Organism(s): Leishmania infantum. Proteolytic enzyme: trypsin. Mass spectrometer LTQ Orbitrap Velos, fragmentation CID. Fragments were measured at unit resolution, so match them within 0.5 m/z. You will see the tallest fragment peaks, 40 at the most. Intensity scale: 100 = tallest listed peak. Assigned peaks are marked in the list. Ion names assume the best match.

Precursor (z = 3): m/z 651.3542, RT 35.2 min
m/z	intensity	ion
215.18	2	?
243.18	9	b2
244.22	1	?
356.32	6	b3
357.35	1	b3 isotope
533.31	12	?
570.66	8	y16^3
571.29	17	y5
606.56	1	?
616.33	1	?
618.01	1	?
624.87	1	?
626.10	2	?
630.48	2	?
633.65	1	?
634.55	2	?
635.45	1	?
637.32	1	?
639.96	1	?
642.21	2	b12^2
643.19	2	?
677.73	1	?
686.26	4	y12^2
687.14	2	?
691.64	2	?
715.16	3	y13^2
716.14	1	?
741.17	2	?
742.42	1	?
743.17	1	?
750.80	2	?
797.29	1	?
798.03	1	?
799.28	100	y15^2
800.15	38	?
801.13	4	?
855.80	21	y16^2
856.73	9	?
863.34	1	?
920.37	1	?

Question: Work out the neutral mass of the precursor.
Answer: A neutral mass of 1951.041 Da follows from (m/z − 1.00728) × 3.

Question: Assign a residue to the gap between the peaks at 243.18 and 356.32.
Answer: The difference is 113.14, which corresponds to leucine or isoleucine (L/I), residue mass 113.08.

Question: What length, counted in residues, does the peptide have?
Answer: Number of residues: 18.

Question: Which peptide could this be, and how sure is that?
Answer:
1. LEIPAGC[Carbamidomethyl]GFHLSVVSLPR [99%]